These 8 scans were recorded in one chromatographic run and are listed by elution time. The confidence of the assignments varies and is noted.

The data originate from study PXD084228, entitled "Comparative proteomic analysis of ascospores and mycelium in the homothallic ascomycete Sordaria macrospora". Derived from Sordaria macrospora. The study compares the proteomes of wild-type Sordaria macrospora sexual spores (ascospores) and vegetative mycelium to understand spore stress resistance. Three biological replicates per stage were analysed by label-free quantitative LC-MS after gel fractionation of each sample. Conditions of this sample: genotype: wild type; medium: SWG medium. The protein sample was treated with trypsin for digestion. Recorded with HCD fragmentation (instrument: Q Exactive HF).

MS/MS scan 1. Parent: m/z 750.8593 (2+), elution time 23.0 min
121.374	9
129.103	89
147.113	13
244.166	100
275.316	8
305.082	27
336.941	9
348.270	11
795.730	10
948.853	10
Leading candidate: KVENVDYM[+15.9949]FDPK
P(correct): 60%
Close rivals: anything else, probability 40%
Fragment annotation:
y1	147.113
y2	244.166
y1-H2O	129.103

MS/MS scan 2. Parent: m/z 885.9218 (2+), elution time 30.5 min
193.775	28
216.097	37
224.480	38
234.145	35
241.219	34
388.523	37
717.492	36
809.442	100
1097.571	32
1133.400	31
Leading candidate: NTSGDSLEGTPYTTISK
P(correct): 60%
Close rivals: anything else, probability 40%
Fragment annotation:
y2	234.145
y7	809.442
b2	216.097

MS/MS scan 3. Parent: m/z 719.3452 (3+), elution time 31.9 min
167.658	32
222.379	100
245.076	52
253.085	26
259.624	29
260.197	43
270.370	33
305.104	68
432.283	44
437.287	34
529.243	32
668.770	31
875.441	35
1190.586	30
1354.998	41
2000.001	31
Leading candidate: EDIQQNTHDSIEDAQTALK
P(correct): 90%
Fragment annotation:
y2	260.197
y4	432.283
y8	875.441
y11	1190.586
b2	245.076

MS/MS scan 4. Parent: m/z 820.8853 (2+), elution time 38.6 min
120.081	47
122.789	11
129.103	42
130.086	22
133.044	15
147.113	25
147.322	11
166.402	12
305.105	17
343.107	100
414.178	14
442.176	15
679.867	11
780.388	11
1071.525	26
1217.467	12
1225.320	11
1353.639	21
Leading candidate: [-17.0265]-QAC[+57.0215]VQYKDEEFLK
P(correct): 90%
Fragment annotation:
y1	147.113
y6	780.388
y8	1071.525
b3	343.107
b4	442.176
y1-H2O	129.103
y1-NH3	130.086
b10-NH3	1217.467
a4	414.178
Imm-F	120.081
Imm-C(cam)	133.044

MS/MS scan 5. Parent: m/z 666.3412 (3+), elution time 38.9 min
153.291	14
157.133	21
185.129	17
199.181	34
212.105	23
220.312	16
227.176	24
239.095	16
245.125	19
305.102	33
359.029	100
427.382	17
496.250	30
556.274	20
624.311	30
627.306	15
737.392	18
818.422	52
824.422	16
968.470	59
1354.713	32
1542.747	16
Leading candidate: APNTTAALTTSGSSLQSFSR
P(correct): 90%
Fragment annotation:
y4	496.250
y5	624.311
y6	737.392
y7	824.422
y9	968.470
b6	556.274
b7	627.306
y2-NH3	245.125

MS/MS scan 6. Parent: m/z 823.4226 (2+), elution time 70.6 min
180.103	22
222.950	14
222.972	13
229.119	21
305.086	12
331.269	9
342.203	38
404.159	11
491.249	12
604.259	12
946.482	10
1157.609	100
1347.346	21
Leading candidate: LDIM[+15.9949]PLLDEVSDAAK
P(correct): 90%
Fragment annotation:
y5	491.249
y11	1157.609
b2	229.119
b3	342.203

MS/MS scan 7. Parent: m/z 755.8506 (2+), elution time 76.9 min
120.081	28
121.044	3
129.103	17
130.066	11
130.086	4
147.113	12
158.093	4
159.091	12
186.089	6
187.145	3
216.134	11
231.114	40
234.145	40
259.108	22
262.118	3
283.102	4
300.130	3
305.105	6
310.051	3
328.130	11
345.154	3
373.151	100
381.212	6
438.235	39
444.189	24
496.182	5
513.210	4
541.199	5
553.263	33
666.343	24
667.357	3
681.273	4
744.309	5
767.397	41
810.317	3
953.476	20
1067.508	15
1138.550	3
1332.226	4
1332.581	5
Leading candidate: [-17.0265]-QFNANWTIDGFSK
P(correct): 99%
Fragment annotation:
y1	147.113
y2	234.145
y3	381.212
y4	438.235
y5	553.263
y6	666.343
y7	767.397
y8	953.476
y9	1067.508
y10	1138.550
b2	259.108
b3	373.151
b4	444.189
b6	744.309
y1-H2O	129.103
y1-NH3	130.086
y2-H2O	216.134
b5-NH3	541.199
a2	231.114
a3	345.154
int(NA-CO)	158.093
int(NA)	186.089
int(FN)	262.118
int(NAN)	300.130
Imm-F	120.081
Imm-W	159.091

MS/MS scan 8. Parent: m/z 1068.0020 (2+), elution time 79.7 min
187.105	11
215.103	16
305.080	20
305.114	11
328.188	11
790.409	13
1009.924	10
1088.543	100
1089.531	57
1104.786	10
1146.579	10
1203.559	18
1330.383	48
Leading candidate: DVLASWM[+15.9949]LDPNSPFEELR
P(correct): 90%
Fragment annotation:
y6	790.409
y9	1088.543
y10	1203.559
b2	215.103
b3	328.188